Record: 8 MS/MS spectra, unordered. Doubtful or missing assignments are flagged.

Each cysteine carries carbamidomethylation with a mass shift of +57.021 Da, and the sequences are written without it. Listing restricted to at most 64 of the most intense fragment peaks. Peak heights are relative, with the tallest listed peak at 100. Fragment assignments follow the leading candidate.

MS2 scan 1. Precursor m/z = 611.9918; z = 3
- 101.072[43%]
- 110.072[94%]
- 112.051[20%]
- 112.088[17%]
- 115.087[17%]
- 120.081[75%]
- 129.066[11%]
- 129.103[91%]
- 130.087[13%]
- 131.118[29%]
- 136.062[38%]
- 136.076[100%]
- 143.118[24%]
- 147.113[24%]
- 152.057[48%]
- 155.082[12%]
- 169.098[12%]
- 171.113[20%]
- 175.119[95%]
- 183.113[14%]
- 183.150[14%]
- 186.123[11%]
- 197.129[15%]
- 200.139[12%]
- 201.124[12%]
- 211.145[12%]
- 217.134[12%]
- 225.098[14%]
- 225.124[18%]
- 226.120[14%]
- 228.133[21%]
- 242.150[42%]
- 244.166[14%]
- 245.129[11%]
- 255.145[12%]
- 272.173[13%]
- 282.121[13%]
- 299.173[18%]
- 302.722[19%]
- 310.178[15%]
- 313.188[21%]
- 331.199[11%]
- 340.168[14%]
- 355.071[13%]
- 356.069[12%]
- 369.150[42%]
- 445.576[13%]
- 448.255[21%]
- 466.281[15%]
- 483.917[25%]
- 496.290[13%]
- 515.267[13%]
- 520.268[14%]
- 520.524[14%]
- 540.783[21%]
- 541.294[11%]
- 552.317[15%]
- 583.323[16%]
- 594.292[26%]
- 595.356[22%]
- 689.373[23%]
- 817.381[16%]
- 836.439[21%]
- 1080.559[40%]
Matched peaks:
* 175.12 = y1 +R
* 552.32 = y4 +TYI
* 689.37 = y5 +H
* 836.44 = y6 +F
* 1080.56 = y8 +PF
* 540.78 = y8^2
* 242.15 = b2 +IQ
* 313.19 = b3 +A
* 225.12 = b2-NH3
* 299.17 = internal QAV
* 101.07 = immonium Q
* 110.07 = immonium H
* 112.09 = immonium R-NH3
* 120.08 = immonium F
* 136.08 = immonium Y
Interpretation: IQAVQVDPFFHTYIR
Confidence: 0.99

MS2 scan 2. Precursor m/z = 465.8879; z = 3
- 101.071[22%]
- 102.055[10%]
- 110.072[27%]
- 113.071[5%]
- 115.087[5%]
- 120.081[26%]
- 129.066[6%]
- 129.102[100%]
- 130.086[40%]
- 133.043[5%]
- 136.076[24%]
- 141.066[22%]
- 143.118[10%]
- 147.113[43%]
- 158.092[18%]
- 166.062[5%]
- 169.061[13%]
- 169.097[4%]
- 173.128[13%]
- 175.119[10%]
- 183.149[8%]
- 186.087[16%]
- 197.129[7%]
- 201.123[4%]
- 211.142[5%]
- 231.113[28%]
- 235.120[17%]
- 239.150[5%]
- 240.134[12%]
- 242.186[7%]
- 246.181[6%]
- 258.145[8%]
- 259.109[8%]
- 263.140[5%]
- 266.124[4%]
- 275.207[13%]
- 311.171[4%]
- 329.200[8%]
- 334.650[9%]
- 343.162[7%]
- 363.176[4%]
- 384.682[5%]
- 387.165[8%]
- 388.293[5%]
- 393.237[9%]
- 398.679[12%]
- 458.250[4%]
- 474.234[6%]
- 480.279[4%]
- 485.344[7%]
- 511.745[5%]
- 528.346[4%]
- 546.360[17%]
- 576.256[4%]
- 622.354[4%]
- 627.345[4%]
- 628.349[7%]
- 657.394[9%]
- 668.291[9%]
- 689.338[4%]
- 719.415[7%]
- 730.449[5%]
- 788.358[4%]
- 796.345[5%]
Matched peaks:
* 147.11 = y1 +K
* 511.75 = y8^2
* 186.09 = b2 +NA
* 129.10 = y1-H2O
* 130.09 = y1-NH3
* 258.15 = y2-H2O
* 169.06 = b2-NH3
* 158.09 = a2
* 102.06 = immonium E
* 120.08 = immonium F
Interpretation: NASTAERNEFEK
Confidence: 0.90

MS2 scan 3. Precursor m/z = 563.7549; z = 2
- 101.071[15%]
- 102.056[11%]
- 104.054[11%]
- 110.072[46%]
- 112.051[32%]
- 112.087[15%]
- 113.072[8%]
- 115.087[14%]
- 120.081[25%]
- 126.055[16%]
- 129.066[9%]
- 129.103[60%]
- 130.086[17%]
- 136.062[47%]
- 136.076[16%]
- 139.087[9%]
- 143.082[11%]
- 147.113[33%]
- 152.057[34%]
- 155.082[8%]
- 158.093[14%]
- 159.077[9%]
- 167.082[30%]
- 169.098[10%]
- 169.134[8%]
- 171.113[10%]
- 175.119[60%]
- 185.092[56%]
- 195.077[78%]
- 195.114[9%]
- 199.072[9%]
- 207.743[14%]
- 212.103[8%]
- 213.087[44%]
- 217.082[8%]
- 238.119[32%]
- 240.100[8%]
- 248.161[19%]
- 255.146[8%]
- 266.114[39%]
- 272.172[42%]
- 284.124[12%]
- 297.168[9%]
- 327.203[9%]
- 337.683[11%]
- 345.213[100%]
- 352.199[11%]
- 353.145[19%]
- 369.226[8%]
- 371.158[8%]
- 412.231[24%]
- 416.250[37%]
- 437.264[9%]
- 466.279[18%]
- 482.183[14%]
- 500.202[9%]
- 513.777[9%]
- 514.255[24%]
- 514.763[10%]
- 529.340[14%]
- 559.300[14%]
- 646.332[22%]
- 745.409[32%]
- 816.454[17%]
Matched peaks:
* 147.11 = y1 +K
* 248.16 = y2 +T
* 345.21 = y3 +P
* 416.25 = y4 +A
* 529.34 = y5 +I
* 745.41 = y7 +SE
* 816.45 = y8 +A
* 129.10 = y1-H2O
* 130.09 = y1-NH3
* 327.20 = y3-H2O
* 213.09 = b2-H3PO4
* 284.12 = b3-H3PO4
* 371.16 = b4-H3PO4
* 500.20 = b5-H3PO4
* 514.76 = parent-H3PO4^2
* 102.06 = immonium E
Interpretation: [Acetyl]-S[Phospho]TASEIAPTK
Confidence: 0.55
Other possibilities: [Acetyl]-ST[Phospho]ASEIAPTK (prob. 0.40)
Too few site-determining ions to place the modification firmly.

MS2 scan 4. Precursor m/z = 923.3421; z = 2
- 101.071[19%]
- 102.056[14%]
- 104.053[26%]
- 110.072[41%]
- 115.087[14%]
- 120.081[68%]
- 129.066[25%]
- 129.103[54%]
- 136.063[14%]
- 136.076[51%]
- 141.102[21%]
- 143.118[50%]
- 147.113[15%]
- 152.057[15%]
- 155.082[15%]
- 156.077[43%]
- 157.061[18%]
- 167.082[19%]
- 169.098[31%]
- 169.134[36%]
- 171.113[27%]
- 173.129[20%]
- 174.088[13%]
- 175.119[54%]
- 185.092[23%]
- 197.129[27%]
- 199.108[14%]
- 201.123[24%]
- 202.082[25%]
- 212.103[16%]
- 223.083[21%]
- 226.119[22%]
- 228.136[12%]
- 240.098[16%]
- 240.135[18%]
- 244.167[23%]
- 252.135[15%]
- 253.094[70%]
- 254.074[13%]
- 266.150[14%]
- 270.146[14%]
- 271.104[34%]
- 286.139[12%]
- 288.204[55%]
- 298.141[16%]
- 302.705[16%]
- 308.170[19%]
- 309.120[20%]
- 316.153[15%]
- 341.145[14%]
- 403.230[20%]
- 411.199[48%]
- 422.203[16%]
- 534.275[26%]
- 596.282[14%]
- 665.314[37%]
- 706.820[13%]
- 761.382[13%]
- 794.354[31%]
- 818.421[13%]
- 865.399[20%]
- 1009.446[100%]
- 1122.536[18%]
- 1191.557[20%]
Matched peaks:
* 288.20 = y2 +RL
* 403.23 = y3 +D
* 534.28 = y4 +M
* 665.31 = y5 +M
* 794.35 = y6 +E
* 865.40 = y7 +A
* 1009.45 = y9 +SG
* 1122.54 = y10 +L
* 202.08 = b2 +NS
* 1191.56 = y11-H3PO4
* 596.28 = y11-H3PO4^2
* 271.10 = b3-H3PO4
* 174.09 = a2
* 102.06 = immonium E
* 104.05 = immonium M
Interpretation: NSS[Phospho]STS[Phospho]LSGAEMMDRL
Confidence: 0.55
Other possibilities: NSSS[Phospho]TS[Phospho]LSGAEMMDRL (prob. 0.20); NS[Phospho]SSTS[Phospho]LSGAEMMDRL (prob. 0.10); NSSST[Phospho]S[Phospho]LSGAEMMDRL (prob. 0.05)
Too few site-determining ions to place the modification firmly.

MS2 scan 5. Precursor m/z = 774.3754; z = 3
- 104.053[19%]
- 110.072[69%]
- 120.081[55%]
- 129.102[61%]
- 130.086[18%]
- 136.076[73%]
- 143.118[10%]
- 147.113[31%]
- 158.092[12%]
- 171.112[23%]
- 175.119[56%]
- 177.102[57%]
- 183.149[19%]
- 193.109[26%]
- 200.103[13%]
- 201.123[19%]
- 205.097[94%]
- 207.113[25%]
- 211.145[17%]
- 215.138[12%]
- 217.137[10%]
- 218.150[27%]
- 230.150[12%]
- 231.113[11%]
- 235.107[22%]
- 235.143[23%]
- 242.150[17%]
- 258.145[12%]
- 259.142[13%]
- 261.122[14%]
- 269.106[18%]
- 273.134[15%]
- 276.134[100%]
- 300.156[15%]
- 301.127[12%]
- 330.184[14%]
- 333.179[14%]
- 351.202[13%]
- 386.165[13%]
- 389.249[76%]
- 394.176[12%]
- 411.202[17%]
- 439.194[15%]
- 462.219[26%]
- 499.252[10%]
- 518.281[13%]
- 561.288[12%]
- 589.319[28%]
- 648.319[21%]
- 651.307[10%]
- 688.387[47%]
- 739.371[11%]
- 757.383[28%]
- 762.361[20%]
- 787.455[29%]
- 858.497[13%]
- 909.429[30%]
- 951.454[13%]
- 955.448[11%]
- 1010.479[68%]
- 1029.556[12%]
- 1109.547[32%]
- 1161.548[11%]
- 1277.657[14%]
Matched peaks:
* 147.11 = y1 +K
* 518.28 = y4 +ELE
* 589.32 = y5 +A
* 688.39 = y6 +V
* 787.46 = y7 +V
* 858.50 = y8 +A
* 1029.56 = y10 +GN
* 230.15 = b2 +TK
* 258.15 = b5^2 +DLG
* 757.38 = b8 +GNA
* 1161.55 = b12
* 129.10 = y1-H2O
* 130.09 = y1-NH3
* 739.37 = b8-H2O
* 104.05 = immonium M
Interpretation: TKDLGGNATTSDMGNAVVAELEK
Confidence: 0.90

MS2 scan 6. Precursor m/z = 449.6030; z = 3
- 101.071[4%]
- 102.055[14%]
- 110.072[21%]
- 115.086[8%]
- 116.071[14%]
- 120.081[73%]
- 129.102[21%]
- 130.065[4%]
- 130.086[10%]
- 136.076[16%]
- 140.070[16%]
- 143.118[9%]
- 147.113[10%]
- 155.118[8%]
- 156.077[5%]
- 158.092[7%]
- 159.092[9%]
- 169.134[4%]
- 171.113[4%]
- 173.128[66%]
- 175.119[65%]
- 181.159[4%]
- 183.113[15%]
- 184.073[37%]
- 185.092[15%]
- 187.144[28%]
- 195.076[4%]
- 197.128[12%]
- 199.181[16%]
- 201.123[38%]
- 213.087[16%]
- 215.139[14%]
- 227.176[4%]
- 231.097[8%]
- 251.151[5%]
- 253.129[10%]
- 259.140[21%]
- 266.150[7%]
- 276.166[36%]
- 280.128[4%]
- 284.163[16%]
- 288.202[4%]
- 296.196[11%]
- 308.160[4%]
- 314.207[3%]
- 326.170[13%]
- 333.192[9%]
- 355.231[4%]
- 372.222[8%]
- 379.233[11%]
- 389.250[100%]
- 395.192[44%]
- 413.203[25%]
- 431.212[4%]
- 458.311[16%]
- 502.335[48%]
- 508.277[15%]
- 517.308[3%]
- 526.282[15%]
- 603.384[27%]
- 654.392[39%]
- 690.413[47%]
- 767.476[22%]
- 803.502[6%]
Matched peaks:
* 175.12 = y1 +R
* 276.17 = y2 +T
* 389.25 = y3 +I
* 502.34 = y4 +I
* 603.38 = y5 +T
* 690.41 = y6 +S
* 803.50 = y7 +L
* 231.10 = b2 +ET
* 431.21 = b4 +IS
* 158.09 = y1-NH3
* 259.14 = y2-NH3
* 372.22 = y3-NH3
* 213.09 = b2-H2O
* 326.17 = b3-H2O
* 413.20 = b4-H2O
* 526.28 = b5-H2O
* 102.06 = a1
* 296.20 = internal ISI-H2O
* 314.21 = internal ISI
Interpretation: ETISILSTIITR
Confidence: 0.99

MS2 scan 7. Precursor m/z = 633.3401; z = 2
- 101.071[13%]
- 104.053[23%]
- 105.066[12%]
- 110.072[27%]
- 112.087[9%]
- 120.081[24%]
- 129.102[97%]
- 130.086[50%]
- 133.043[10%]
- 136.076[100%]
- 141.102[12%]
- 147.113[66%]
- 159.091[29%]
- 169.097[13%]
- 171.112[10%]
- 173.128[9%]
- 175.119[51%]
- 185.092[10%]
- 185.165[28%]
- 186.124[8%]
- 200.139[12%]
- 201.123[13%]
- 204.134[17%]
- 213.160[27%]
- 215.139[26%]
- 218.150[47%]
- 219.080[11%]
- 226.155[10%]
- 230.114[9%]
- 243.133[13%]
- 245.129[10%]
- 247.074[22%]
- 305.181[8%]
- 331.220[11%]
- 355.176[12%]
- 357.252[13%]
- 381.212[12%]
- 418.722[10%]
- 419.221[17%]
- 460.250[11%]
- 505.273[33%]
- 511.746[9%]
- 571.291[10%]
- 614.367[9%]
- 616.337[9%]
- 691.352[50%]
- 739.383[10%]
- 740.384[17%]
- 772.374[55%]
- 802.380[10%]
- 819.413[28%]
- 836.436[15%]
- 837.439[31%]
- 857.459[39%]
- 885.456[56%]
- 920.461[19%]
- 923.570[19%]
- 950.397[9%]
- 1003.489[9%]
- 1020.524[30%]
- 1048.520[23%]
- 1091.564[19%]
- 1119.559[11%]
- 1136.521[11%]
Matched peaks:
* 147.11 = y1 +K
* 218.15 = y2 +A
* 381.21 = y3 +Y
* 772.37 = b7
* 885.46 = b8 +L
* 1048.52 = b9 +Y
* 1119.56 = b10 +A
* 129.10 = y1-H2O
* 130.09 = y1-NH3
* 200.14 = y2-H2O
* 201.12 = y2-NH3
* 857.46 = a8
* 1020.52 = a9
* 1091.56 = a10
* 112.09 = immonium R-NH3
* 136.08 = immonium Y
* 159.09 = immonium W
Interpretation: RVWGSEGLYAK
Confidence: 0.90

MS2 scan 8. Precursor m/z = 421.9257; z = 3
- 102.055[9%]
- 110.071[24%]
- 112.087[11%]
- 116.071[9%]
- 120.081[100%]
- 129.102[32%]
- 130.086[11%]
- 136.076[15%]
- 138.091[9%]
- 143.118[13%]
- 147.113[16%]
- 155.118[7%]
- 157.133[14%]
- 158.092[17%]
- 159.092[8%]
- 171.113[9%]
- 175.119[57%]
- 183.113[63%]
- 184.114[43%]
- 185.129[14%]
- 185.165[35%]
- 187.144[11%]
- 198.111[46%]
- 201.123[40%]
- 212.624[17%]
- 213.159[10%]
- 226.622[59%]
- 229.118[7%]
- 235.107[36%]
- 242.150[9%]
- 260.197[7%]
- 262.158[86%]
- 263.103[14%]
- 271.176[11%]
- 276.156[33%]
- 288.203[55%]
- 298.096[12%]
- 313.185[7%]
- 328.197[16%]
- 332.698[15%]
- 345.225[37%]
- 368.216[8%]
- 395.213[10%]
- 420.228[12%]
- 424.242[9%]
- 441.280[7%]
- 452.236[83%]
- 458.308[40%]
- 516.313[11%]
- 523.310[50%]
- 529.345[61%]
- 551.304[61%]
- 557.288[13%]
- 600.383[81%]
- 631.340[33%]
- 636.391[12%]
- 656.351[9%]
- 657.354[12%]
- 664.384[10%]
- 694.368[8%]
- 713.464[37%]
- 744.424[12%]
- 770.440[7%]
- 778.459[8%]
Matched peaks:
* 175.12 = y1 +R
* 288.20 = y2 +L
* 345.23 = y3 +G
* 458.31 = y4 +L
* 529.35 = y5 +A
* 600.38 = y6 +A
* 713.46 = y7 +L
* 395.21 = b3 +RTH
* 198.11 = b3^2
* 452.24 = b4 +G
* 226.62 = b4^2
* 551.30 = b5 +V
* 276.16 = b5^2
* 664.38 = b6 +L
* 332.70 = b6^2
* 368.22 = b7^2 +A
* 158.09 = y1-NH3
* 271.18 = y2-NH3
* 328.20 = y3-NH3
* 441.28 = y4-NH3
* 424.24 = a4
* 523.31 = a5
* 636.39 = a6
* 143.12 = internal LG-CO
* 157.13 = internal LA-CO
* 171.11 = internal LG
* 185.13 = internal LA
* 185.17 = internal VL-CO
* 213.16 = internal VL
* 242.15 = internal ALG
* 313.19 = internal AALG
* 110.07 = immonium H
* 112.09 = immonium R-NH3
Interpretation: RTHGVLAALGLR
Confidence: 0.99

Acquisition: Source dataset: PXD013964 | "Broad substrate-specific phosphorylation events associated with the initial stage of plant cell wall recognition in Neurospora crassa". Organism: Neurospora crassa. The digesting enzyme was trypsin. Spectrometer: Q Exactive.